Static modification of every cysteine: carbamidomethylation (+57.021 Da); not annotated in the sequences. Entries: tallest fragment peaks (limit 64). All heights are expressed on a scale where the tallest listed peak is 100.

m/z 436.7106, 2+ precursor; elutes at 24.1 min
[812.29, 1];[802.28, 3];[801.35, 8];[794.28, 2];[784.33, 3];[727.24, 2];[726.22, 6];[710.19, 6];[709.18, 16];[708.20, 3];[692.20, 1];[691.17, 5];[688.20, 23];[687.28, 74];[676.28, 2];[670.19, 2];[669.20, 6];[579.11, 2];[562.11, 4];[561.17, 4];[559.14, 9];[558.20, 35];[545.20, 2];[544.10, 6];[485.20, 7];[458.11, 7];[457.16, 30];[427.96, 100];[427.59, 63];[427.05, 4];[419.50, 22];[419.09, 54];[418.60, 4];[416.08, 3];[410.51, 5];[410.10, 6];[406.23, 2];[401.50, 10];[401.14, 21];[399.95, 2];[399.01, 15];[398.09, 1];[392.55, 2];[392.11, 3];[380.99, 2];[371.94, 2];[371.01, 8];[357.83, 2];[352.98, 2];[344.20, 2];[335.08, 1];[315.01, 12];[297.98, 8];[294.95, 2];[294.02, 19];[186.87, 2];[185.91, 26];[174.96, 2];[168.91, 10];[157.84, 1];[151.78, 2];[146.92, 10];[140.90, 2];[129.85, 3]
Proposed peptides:
1) ANETYFK (firm)
Mods: none | Formula: C40H57N9O13 | Calculated monoisotopic mass: 871.4076 Da | Matched intensity: 66% | Backbone bonds with an ion: 6 of 6 | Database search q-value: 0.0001 | Neutral mass: 871.407 Da | Residues whose order the peaks leave open: none
Explained peaks: {"y1": 146.92, "y2": 294.02, "y3": 457.16, "y4": 558.20, "y5": 687.28, "y6": 801.35, "y6^2": 401.14, "b2": 185.91, "b3": 315.01, "b4": 416.08, "b5": 579.11, "b6": 726.22, "y5-H2O": 669.20, "y6-NH3": 784.33, "b2-NH3": 168.91, "b3-NH3": 297.98, "b4-NH3": 399.01, "b5-H2O": 561.17, "b5-NH3": 562.11, "b6-H2O": 708.20, "b6-NH3": 709.18, "parent-H2O^2": 427.96, "b4-NH3 M+1": 399.95, "y3 M+1": 458.11, "y4 M+1": 559.14, "y5 M+1": 688.20, "b6-NH3 M+1": 710.19, "b6 M+1": 727.24, "y6 M+1": 802.28}

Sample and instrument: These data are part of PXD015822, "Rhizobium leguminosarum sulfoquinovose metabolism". Organism: Rhizobium cf. leguminosarum. The sample: material: whole cell lysate; treatment: sulfoquinovose. The peptides result from digestion with trypsin. The peptide ions were fragmented by CID; the mass spectrometer was LTQ Orbitrap Elite. Fragments were measured at unit resolution, so match them within 0.5 m/z.